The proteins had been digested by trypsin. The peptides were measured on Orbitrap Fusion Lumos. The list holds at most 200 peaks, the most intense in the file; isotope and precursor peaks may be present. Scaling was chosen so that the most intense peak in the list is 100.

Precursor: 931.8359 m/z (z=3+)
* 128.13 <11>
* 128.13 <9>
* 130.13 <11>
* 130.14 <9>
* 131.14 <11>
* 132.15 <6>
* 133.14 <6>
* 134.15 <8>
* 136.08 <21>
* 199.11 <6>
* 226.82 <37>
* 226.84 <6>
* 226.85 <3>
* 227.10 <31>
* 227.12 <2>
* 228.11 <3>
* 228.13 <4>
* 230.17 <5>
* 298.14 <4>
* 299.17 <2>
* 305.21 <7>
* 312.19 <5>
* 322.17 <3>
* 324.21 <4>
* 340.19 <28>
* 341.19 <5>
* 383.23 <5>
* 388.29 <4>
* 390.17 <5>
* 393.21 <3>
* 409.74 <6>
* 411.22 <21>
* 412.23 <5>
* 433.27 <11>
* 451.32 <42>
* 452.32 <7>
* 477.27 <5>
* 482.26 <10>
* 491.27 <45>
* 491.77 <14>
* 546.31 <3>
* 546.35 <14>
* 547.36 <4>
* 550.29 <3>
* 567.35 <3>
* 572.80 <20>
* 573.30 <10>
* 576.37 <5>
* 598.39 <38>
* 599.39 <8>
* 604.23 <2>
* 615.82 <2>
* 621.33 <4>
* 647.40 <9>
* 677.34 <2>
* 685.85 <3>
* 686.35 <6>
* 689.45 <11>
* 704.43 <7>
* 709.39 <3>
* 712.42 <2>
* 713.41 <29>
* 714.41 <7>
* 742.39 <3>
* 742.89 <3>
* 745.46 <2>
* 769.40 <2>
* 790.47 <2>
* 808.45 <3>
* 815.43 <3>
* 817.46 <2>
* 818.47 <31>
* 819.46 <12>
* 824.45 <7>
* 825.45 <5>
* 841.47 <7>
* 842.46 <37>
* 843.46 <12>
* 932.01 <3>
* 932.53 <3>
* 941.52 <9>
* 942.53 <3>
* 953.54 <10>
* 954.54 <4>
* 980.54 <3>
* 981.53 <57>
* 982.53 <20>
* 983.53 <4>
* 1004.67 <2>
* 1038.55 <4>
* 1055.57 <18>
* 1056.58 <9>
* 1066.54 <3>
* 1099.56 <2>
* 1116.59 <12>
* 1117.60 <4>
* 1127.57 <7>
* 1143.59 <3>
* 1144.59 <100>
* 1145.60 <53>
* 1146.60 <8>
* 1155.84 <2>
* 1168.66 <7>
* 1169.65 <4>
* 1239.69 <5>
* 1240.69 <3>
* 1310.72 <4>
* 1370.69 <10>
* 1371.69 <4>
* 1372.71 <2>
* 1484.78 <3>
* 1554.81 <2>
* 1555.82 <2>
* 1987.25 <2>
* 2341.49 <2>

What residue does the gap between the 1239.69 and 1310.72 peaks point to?
Subtraction gives 71.03, which matches the residue mass of alanine (A) (71.04).

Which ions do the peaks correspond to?
451.32: y1, 598.39: y2, 713.41: y3, 842.46: y4, 941.52: y5, 1055.57: y6, 1168.66: y7, 1239.69: y8, 1310.72: y9, 433.27: b1, 546.35: b2, 647.40: b3, 704.43: b4, 818.47: b5, 981.53: b6, 1144.59: b7, 1370.69: b9, 1554.81: b11, 824.45: y4-H2O, 1127.57: b7-NH3, 790.47: a5, 953.54: a6, 1116.59: a7, 199.11: int. PE-CO, 227.10: int. PE, 228.13: int. LN, 299.17: int. ALN, 322.17: int. PEL-H2O, 340.19: int. PEL, 390.17: int. YPE, 411.22: int. PELA, 482.26: int. PELAA, 136.08: Imm-Y, 305.21: tag ion, 128.13: tag reporter, 128.13: tag reporter, 130.13: tag reporter, 130.14: tag reporter, 131.14: tag reporter, 132.15: tag reporter, 133.14: tag reporter, 134.15: tag reporter, 228.11: int. PE iso1, 341.19: int. PEL iso1, 412.23: int. PELA iso1, 452.32: y1 iso1, 547.36: b2 iso1, 599.39: y2 iso1, 714.41: y3 iso1, 819.46: b5 iso1, 825.45: y4-H2O iso1, 843.46: y4 iso1, 942.53: y5 iso1, 954.54: a6 iso1, 982.53: b6 iso1, 983.53: b6 iso2, 1056.58: y6 iso1, 1117.60: a7 iso1, 1145.60: b7 iso1, 1146.60: b7 iso2, 1169.65: y7 iso1, 1371.69: b9 iso1, 1555.82: b11 iso1

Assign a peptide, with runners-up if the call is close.
1. [TMTpro]-QITGNYYPELAALNVEN[Deamidated]FK[TMTpro]	0.99

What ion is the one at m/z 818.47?
Ion b5 is the peak at m/z 818.47: the first 5 residues (QITGN), charge 1+.